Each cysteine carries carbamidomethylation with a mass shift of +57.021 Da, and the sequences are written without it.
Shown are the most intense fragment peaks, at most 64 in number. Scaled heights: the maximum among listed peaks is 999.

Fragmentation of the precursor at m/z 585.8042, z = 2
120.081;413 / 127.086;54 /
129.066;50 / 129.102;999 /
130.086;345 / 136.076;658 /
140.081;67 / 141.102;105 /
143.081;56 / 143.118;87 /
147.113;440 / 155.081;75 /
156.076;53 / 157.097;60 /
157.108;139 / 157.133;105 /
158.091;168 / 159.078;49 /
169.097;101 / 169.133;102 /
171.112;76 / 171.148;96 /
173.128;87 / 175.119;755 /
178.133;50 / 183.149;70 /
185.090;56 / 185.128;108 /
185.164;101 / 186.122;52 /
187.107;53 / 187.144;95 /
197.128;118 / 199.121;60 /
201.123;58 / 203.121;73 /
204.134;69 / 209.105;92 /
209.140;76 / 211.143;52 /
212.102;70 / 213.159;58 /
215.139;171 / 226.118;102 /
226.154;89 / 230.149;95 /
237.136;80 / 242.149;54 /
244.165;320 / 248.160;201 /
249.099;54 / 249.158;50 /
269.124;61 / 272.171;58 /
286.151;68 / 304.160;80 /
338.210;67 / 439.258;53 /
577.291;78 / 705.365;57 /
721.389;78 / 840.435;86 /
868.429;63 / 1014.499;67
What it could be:
- RSSLFGGYQR (99%)
Mods: none; Monoisotopic mass: 1169.5942 Da; Cleavages seen: 5 of 9; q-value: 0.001; Measured neutral mass: 1169.594 Da; Order taken from the database: L4-G7
Explained peaks: Imm-F at 120.081; Imm-Y at 136.076; y1-H2O at 157.108; y1-NH3 at 158.091; y1 at 175.119; y2-NH3 at 286.151; p-NH3++ at 577.291; b7 at 705.365; y7 at 840.435; b8 at 868.429; y9 at 1014.499

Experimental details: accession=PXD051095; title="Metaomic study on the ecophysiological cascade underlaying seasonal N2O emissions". The sample: organism: wastewater treatment plant microbial community; extract: total protein, tryptic peptides. The digestion used trypsin. Mass spectrometer: Q Exactive Plus. Fragmentation method: HCD.